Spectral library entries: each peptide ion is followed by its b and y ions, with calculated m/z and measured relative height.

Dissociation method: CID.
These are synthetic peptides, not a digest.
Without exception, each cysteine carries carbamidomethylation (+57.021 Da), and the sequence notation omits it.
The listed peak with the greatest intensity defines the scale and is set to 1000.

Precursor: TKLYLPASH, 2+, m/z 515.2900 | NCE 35
picco 156.077 int. 55 [y1]
picco 206.103 int. 1 [y4(2+)]
picco 230.150 int. 405 [b2]
picco 243.109 int. 52 [y2]
picco 262.645 int. 2 [y5(2+)]
picco 310.194 int. 1 [b5(2+)]
picco 314.146 int. 18 [y3]
picco 343.234 int. 270 [b3]
picco 344.177 int. 36 [y6(2+)]
picco 394.239 int. 10 [b7(2+)]
picco 400.719 int. 6 [y7(2+)]
picco 411.199 int. 638 [y4]
picco 437.755 int. 5 [b8(2+)]
picco 464.766 int. 93 [y8(2+)]
picco 506.297 int. 413 [b4]
picco 524.283 int. 211 [y5]
picco 619.381 int. 330 [b5]
picco 687.346 int. 609 [y6]
picco 716.434 int. 11 [b6]
picco 787.471 int. 38 [b7]
picco 800.430 int. 1000 [y7]
picco 874.503 int. 125 [b8]
picco 928.525 int. 1 [y8]

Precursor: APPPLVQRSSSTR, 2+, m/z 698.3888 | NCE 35
picco 266.150 int. 61 [b3]
picco 276.167 int. 67 [y2]
picco 363.199 int. 38 [y3]
picco 363.203 int. 38 [b4]
picco 411.215 int. 33 [y7(2+)]
picco 430.261 int. 13 [b8(2+)]
picco 450.231 int. 62 [y4]
picco 460.749 int. 29 [y8(2+)]
picco 476.287 int. 38 [b5]
picco 517.291 int. 63 [y9(2+)]
picco 517.293 int. 63 [b10(2+)]
picco 537.263 int. 163 [y5]
picco 565.817 int. 165 [y10(2+)]
picco 575.355 int. 99 [b6]
picco 611.333 int. 79 [b12(2+)]
picco 614.344 int. 1000 [y11(2+)]
picco 662.870 int. 875 [y12(2+)]
picco 693.364 int. 5 [y6]
picco 703.414 int. 10 [b7]
picco 821.422 int. 46 [y7]
picco 859.515 int. 81 [b8]
picco 920.491 int. 46 [y8]
picco 946.547 int. 41 [b9]
picco 1033.575 int. 49 [y9]
picco 1033.579 int. 49 [b10]
picco 1120.611 int. 34 [b11]
picco 1130.628 int. 268 [y10]
picco 1221.659 int. 169 [b12]
picco 1227.680 int. 256 [y11]
picco 1324.733 int. 3 [y12]

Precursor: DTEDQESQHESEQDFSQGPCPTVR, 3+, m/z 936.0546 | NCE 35
picco 274.187 int. 19 [y2]
picco 316.663 int. 5 [y5(2+)]
picco 346.124 int. 16 [b3]
picco 365.189 int. 52 [y6(2+)]
picco 375.235 int. 3 [y3]
picco 393.700 int. 7 [y7(2+)]
picco 457.729 int. 60 [y8(2+)]
picco 461.151 int. 29 [b4]
picco 472.288 int. 244 [y4]
picco 501.245 int. 46 [y9(2+)]
picco 535.705 int. 17 [b9(2+)]
picco 574.779 int. 23 [y10(2+)]
picco 589.210 int. 23 [b5]
picco 600.226 int. 38 [b10(2+)]
picco 632.293 int. 71 [y11(2+)]
picco 632.318 int. 71 [y5]
picco 643.742 int. 28 [b11(2+)]
picco 696.322 int. 79 [y12(2+)]
picco 718.253 int. 109 [b6]
picco 729.371 int. 652 [y6]
picco 760.844 int. 47 [y13(2+)]
picco 772.293 int. 90 [b13(2+)]
picco 786.393 int. 1000 [y7]
picco 804.360 int. 70 [y14(2+)]
picco 805.285 int. 50 [b7]
picco 829.806 int. 221 [b14(2+)]
picco 868.881 int. 30 [y15(2+)]
picco 914.451 int. 242 [y8]
picco 946.856 int. 74 [b16(2+)]
picco 1001.440 int. 503 [y17(2+)]
picco 1001.483 int. 503 [y9]
picco 1010.886 int. 296 [b17(2+)]
picco 1044.956 int. 73 [y18(2+)]
picco 1070.402 int. 37 [b9]
picco 1087.923 int. 32 [b19(2+)]
picco 1148.552 int. 84 [y10]
picco 1167.938 int. 383 [b20(2+)]
picco 1173.506 int. 28 [y20(2+)]
picco 1199.445 int. 77 [b10]
picco 1216.464 int. 40 [b21(2+)]
picco 1231.020 int. 65 [y21(2+)]
picco 1263.579 int. 61 [y11]
picco 1286.477 int. 114 [b11]
picco 1415.519 int. 85 [b12]
picco 1543.578 int. 64 [b13]
picco 1607.712 int. 1 [y14]
picco 1658.605 int. 41 [b14]
picco 1805.673 int. 51 [b15]
picco 1892.705 int. 12 [b16]

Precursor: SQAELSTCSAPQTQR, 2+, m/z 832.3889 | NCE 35
picco 287.135 int. 11 [b3]
picco 303.178 int. 19 [y2]
picco 394.206 int. 1 [y7(2+)]
picco 404.225 int. 49 [y3]
picco 416.178 int. 24 [b4]
picco 474.222 int. 6 [y8(2+)]
picco 529.262 int. 61 [b5]
picco 532.284 int. 11 [y4]
picco 568.262 int. 5 [y10(2+)]
picco 616.294 int. 44 [b6]
picco 629.337 int. 1000 [y5]
picco 689.325 int. 17 [y12(2+)]
picco 700.374 int. 154 [y6]
picco 717.341 int. 21 [b7]
picco 724.844 int. 37 [y13(2+)]
picco 787.406 int. 153 [y7]
picco 877.372 int. 40 [b8]
picco 947.436 int. 163 [y8]
picco 964.404 int. 56 [b9]
picco 1035.441 int. 321 [b10]
picco 1048.484 int. 138 [y9]
picco 1132.494 int. 4 [b11]
picco 1135.516 int. 252 [y10]
picco 1248.600 int. 83 [y11]
picco 1260.552 int. 39 [b12]
picco 1361.600 int. 18 [b13]
picco 1377.643 int. 23 [y12]
picco 1448.680 int. 16 [y13]
picco 1489.659 int. 47 [b14]

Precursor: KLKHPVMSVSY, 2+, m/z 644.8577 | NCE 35
picco 182.081 int. 14 [y1]
picco 242.186 int. 79 [b2]
picco 269.113 int. 281 [y2]
picco 302.700 int. 1 [b5(2+)]
picco 352.234 int. 26 [b6(2+)]
picco 368.182 int. 23 [y3]
picco 370.281 int. 242 [b3]
picco 417.755 int. 46 [b7(2+)]
picco 455.214 int. 43 [y4]
picco 461.271 int. 119 [b8(2+)]
picco 507.340 int. 241 [b4]
picco 510.805 int. 1000 [b9(2+)]
picco 524.268 int. 7 [y9(2+)]
picco 554.321 int. 834 [b10(2+)]
picco 580.810 int. 81 [y10(2+)]
picco 586.254 int. 122 [y5]
picco 604.393 int. 40 [b5]
picco 685.323 int. 97 [y6]
picco 703.461 int. 215 [b6]
picco 782.375 int. 489 [y7]
picco 834.502 int. 294 [b7]
picco 919.434 int. 346 [y8]
picco 921.534 int. 136 [b8]
picco 1020.602 int. 394 [b9]
picco 1047.529 int. 115 [y9]
picco 1107.634 int. 40 [b10]
picco 1160.613 int. 128 [y10]

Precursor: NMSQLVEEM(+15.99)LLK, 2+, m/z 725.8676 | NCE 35
picco 246.091 int. 145 [b2]
picco 260.197 int. 42 [y2]
picco 333.123 int. 66 [b3]
picco 373.281 int. 94 [y3]
picco 439.239 int. 24 [y7(2+)]
picco 461.181 int. 76 [b4]
picco 495.781 int. 9 [y8(2+)]
picco 520.316 int. 174 [y4]
picco 559.810 int. 41 [y9(2+)]
picco 574.265 int. 352 [b5]
picco 603.326 int. 190 [y10(2+)]
picco 649.359 int. 348 [y5]
picco 668.846 int. 162 [y11(2+)]
picco 673.334 int. 609 [b6]
picco 778.401 int. 1000 [y6]
picco 802.376 int. 122 [b7]
picco 877.470 int. 944 [y7]
picco 931.419 int. 131 [b8]
picco 990.554 int. 540 [y8]
picco 1078.454 int. 86 [b9]
picco 1118.613 int. 259 [y9]
picco 1191.538 int. 146 [b10]
picco 1205.645 int. 638 [y10]
picco 1304.622 int. 360 [b11]
picco 1336.685 int. 9 [y11]

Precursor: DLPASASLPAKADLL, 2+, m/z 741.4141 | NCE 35
picco 229.118 int. 21 [b2]
picco 245.186 int. 65 [y2]
picco 326.171 int. 14 [b3]
picco 360.213 int. 12 [y3]
picco 397.208 int. 27 [b4]
picco 431.250 int. 16 [y4]
picco 484.240 int. 38 [b5]
picco 526.293 int. 14 [b11(2+)]
picco 543.314 int. 6 [y11(2+)]
picco 555.277 int. 73 [b6]
picco 559.345 int. 69 [y5]
picco 561.811 int. 72 [b12(2+)]
picco 619.325 int. 254 [b13(2+)]
picco 627.359 int. 940 [y13(2+)]
picco 630.382 int. 23 [y6]
picco 642.309 int. 106 [b7]
picco 675.867 int. 868 [b14(2+)]
picco 683.901 int. 44 [y14(2+)]
picco 727.435 int. 1000 [y7]
picco 755.393 int. 252 [b8]
picco 840.519 int. 162 [y8]
picco 852.446 int. 10 [b9]
picco 923.483 int. 36 [b10]
picco 927.551 int. 264 [y9]
picco 998.588 int. 84 [y10]
picco 1051.578 int. 46 [b11]
picco 1085.620 int. 77 [y11]
picco 1122.615 int. 86 [b12]
picco 1156.657 int. 14 [y12]
picco 1237.642 int. 314 [b13]
picco 1253.710 int. 49 [y13]
picco 1350.726 int. 19 [b14]

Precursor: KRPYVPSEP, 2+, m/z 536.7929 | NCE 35
picco 245.113 int. 16 [y2]
picco 273.163 int. 1 [b4(2+)]
picco 285.203 int. 32 [b2]
picco 332.145 int. 10 [y3]
picco 371.224 int. 22 [b6(2+)]
picco 382.256 int. 4 [b3]
picco 414.740 int. 28 [b7(2+)]
picco 429.198 int. 270 [y4]
picco 472.745 int. 27 [y8(2+)]
picco 479.261 int. 1000 [b8(2+)]
picco 528.266 int. 279 [y5]
picco 545.319 int. 15 [b4]
picco 644.388 int. 471 [b5]
picco 691.330 int. 8 [y6]
picco 741.441 int. 27 [b6]
picco 788.383 int. 42 [y7]
picco 828.473 int. 47 [b7]
picco 944.484 int. 31 [y8]
picco 957.515 int. 302 [b8]

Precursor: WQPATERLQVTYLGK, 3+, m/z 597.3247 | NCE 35
picco 204.134 int. 123 [y2]
picco 315.145 int. 1000 [b2]
picco 317.218 int. 22 [y3]
picco 340.703 int. 9 [y6(2+)]
picco 404.732 int. 4 [y7(2+)]
picco 412.198 int. 9 [b3]
picco 435.217 int. 5 [b7(2+)]
picco 461.274 int. 8 [y8(2+)]
picco 480.282 int. 16 [y4]
picco 483.235 int. 18 [b4]
picco 491.759 int. 11 [b8(2+)]
picco 539.324 int. 47 [y9(2+)]
picco 581.329 int. 23 [y5]
picco 584.283 int. 15 [b5]
picco 605.322 int. 7 [b10(2+)]
picco 654.370 int. 72 [y11(2+)]
picco 655.846 int. 8 [b11(2+)]
picco 680.398 int. 26 [y6]
picco 689.888 int. 90 [y12(2+)]
picco 713.325 int. 7 [b6]
picco 793.920 int. 143 [b13(2+)]
picco 802.444 int. 55 [y14(2+)]
picco 808.456 int. 18 [y7]
picco 822.431 int. 31 [b14(2+)]
picco 869.426 int. 2 [b7]
picco 921.540 int. 6 [y8]
picco 982.510 int. 3 [b8]
picco 1077.641 int. 6 [y9]
picco 1110.569 int. 1 [b9]
picco 1310.685 int. 1 [b11]

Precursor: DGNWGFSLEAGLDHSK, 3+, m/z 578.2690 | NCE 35
picco 173.056 int. 10 [b2]
picco 186.106 int. 2 [y3(2+)]
picco 234.145 int. 16 [y2]
picco 287.099 int. 60 [b3]
picco 300.161 int. 4 [y5(2+)]
picco 328.672 int. 10 [y6(2+)]
picco 364.190 int. 40 [y7(2+)]
picco 371.204 int. 7 [y3]
picco 473.178 int. 80 [b4]
picco 485.254 int. 22 [y9(2+)]
picco 486.231 int. 33 [y4]
picco 528.770 int. 114 [y10(2+)]
picco 530.199 int. 20 [b5]
picco 599.315 int. 12 [y5]
picco 602.304 int. 125 [y11(2+)]
picco 630.815 int. 1000 [y12(2+)]
picco 656.336 int. 49 [y6]
picco 677.268 int. 7 [b6]
picco 727.373 int. 38 [y7]
picco 750.331 int. 6 [b14(2+)]
picco 764.300 int. 3 [b7]
picco 780.876 int. 169 [y14(2+)]
picco 793.847 int. 17 [b15(2+)]
picco 856.416 int. 12 [y8]
picco 877.384 int. 3 [b8]
picco 969.500 int. 2 [y9]
picco 1006.427 int. 3 [b9]
picco 1056.532 int. 2 [y10]
picco 1077.464 int. 1 [b10]
picco 1134.485 int. 1 [b11]
picco 1260.622 int. 1 [y12]